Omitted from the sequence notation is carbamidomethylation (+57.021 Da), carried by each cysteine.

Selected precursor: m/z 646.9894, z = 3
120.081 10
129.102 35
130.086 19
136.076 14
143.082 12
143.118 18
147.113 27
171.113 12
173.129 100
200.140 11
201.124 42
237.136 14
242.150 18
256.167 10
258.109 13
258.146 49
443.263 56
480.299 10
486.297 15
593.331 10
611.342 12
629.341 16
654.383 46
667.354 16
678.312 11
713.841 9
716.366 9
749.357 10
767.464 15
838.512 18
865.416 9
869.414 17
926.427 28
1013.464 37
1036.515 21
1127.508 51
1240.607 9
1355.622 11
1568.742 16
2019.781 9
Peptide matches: {"SLGLAAADLNSGSDSHPQAK": "99%"}
Modified residues: none
Molecular formula: C80H131N25O31
Theoretical neutral mass: 1937.9443 Da
Error: +1.1 ppm
Matched intensity: 74%
Cleavages seen: 14 of 19
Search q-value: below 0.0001
Source protein: Dendrin (DDN, O94850)
Species: Homo sapiens
Measured neutral mass: 1937.946 Da
Assignments:
ion	m/z
a2	173.13
y4	443.26
y11	1127.51
b3	258.15
b2	201.12
y10	1013.46
y1-H2O	129.10
y9	926.43
y1	147.11
y1-NH3	130.09
internal-GLA	242.15
internal-LG-CO	143.12
y8	869.41
y16	1568.74
y6	667.35
internal-AAD	258.11
internal-AA	143.08
internal-LG	171.11
y13^2	678.31
y13	1355.62
y2-H2O	200.14
internal-LAA	256.17
y15^2	749.36
y12	1240.61
y14^2	713.84

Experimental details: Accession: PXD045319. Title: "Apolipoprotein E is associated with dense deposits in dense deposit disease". The biological source of the sample is Homo sapiens. FFPE kidney sections; glomeruli laser-microdissected, heat-extracted in Tris/zwittergent, reduced (TCEP), alkylated, trypsin/LysC digested; nanoLC C18 80-min gradient, DDA on Orbitrap Exploris 480 or Q Exactive HF. Recorded for this sample: material: laser-microdissected glomeruli (FFPE kidney biopsy). The peptides result from digestion with trypsin.